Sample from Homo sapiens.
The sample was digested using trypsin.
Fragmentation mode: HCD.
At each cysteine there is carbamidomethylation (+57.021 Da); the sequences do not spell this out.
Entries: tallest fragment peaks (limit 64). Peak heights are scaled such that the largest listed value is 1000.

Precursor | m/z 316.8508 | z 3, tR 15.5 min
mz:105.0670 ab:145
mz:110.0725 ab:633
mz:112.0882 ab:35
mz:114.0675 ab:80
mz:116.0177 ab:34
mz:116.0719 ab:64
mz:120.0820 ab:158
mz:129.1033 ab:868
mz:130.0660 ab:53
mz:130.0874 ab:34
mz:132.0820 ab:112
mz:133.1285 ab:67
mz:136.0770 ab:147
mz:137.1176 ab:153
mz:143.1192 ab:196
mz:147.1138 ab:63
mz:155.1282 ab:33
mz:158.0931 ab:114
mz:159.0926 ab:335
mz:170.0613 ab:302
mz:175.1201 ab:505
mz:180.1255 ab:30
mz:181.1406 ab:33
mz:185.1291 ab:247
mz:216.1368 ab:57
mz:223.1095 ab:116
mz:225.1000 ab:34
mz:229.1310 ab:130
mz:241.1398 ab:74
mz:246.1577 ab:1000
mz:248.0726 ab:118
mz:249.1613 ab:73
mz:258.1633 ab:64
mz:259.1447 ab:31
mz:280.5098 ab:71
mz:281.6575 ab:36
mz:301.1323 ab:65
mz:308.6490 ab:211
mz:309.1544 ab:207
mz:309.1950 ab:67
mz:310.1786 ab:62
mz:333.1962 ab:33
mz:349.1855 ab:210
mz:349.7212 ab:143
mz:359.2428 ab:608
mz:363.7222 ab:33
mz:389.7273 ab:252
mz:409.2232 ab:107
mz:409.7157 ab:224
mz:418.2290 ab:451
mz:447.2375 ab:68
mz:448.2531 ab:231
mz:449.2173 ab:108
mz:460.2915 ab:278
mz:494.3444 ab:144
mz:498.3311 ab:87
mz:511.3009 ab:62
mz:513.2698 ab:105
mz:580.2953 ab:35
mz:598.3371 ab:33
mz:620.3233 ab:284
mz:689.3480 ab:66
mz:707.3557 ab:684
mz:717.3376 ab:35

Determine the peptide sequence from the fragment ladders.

Precursor: m/z 316.8508; charge: 3+; neutral mass: 947.531 Da.

Reading the y ions from the C-terminus, with water plus a proton (19.018) as the start:
y1 175.1201: +156.1023 = R
y2 246.1577: +71.0376 = A
y3 359.2428: +113.0851 = L/I
y4 460.2915: +101.0487 = T
y5 620.3233: +160.0318 = C(+57.02)
y6 707.3557: +87.0324 = S
How far from the last y ion to MH+? 241.18 = a gap that fits K + L/I (order open)

These singly charged ions give only part of the sequence: <241.18>SCTLAR. I and L are not distinguished.

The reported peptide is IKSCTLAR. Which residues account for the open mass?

The gap of 241.18 is IK, calculated 241.179.
The whole peptide comes to 947.522 Da, against 947.531 measured.

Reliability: 0.99
Identified fragments:
m/z 112.0882: imm. R-NH3
m/z 158.0931: y1-NH3
m/z 175.1201: y1
m/z 180.1255: y3^2
m/z 185.1291: int(LA)
m/z 216.1368: int(KS)
m/z 229.1310: y2-NH3
m/z 246.1577: y2
m/z 248.0726: int(SC)
m/z 359.2428: y3
m/z 409.2232: y7-H2O^2
m/z 409.7157: y7-NH3^2
m/z 418.2290: y7^2
m/z 460.2915: y4
m/z 620.3233: y5
m/z 689.3480: y6-H2O
m/z 707.3557: y6